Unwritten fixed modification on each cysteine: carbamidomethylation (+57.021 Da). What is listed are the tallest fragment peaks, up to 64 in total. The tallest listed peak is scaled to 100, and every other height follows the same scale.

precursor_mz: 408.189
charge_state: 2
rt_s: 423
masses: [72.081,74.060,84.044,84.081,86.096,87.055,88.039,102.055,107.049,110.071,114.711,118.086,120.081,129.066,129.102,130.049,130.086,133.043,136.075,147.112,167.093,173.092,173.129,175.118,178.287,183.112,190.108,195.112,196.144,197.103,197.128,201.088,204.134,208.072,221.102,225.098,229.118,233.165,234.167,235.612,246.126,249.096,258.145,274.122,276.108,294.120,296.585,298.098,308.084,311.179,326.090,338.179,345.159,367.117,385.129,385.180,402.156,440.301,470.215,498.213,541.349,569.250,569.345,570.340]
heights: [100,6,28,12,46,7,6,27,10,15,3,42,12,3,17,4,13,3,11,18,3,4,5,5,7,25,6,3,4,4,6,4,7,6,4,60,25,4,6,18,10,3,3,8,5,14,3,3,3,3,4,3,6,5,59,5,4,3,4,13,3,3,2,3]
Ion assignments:
ion	m/z
Imm-V	72.081
Imm-E-H2O	84.044
Imm-L/I	86.096
Imm-E	102.055
Imm-H	110.071
y1	118.086
Imm-C(cam)	133.043
internal AE-CO	173.092
a2	197.103
internal AE	201.088
b2	225.098
y2-H2O	229.118
internal CI-CO	246.126
internal CI	274.122
internal HC	298.098
internal CIA	345.159
b3-H2O	367.117
b3	385.129
a4	470.215
b4	498.213
b5	569.250
Candidate peptides:
1. SHCIAEV - 90%
Modified residues: only the fixed ones; Chemical formula: C33H54N10O12S; Calculated monoisotopic mass: 814.3643 Da; Bond coverage: 5 of 6; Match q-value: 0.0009; Cleavage: one end was not made by the enzyme; Order not fixed by the main ion series: S1-H2

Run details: The analysed material came from Homo sapiens. Proteins were cut into peptides with trypsin. Which instrument and fragmentation? Thermo Orbitrap Fusion Lumos Tribrid and HCD.